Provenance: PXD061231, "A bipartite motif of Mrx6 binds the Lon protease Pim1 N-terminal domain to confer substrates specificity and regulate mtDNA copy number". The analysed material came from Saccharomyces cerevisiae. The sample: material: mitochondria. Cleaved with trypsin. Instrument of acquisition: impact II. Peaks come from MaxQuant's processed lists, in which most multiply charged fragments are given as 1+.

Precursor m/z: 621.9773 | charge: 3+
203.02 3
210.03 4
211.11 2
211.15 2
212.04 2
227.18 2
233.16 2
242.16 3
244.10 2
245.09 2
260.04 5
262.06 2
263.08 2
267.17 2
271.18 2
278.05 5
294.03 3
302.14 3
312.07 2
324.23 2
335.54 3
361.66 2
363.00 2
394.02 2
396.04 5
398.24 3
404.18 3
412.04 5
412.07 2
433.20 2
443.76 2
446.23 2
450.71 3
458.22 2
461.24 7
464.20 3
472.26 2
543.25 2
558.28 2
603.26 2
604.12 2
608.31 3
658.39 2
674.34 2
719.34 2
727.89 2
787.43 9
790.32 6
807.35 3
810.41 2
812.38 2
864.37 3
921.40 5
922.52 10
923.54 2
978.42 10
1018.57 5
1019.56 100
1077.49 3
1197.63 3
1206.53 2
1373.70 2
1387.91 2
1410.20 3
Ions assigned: [(302.14, "y5-H2O++"), (398.24, "b4"), (404.18, "y6++"), (446.23, "internal GQLF"), (461.24, "y4"), (603.26, "y5-H2O"), (658.39, "b6"), (787.43, "b7"), (790.32, "y6-NH3"), (807.35, "y6"), (864.37, "y7"), (921.40, "y8"), (978.42, "y9"), (1077.49, "y10"), (1206.53, "y11")]
Candidates: {"VIGQLFEVGGGWC[Carbamidomethyl]GQTR": 0.99}
Calculated monoisotopic mass: 1862.9098 Da
Error: +0.2 ppm
Explained intensity: 22%
Bond coverage: 8 of 16
Source protein: Peroxisomal hydratase-dehydrogenase-epimerase (FOX2, Q02207)
Residues: 544-560
Species: Saccharomyces cerevisiae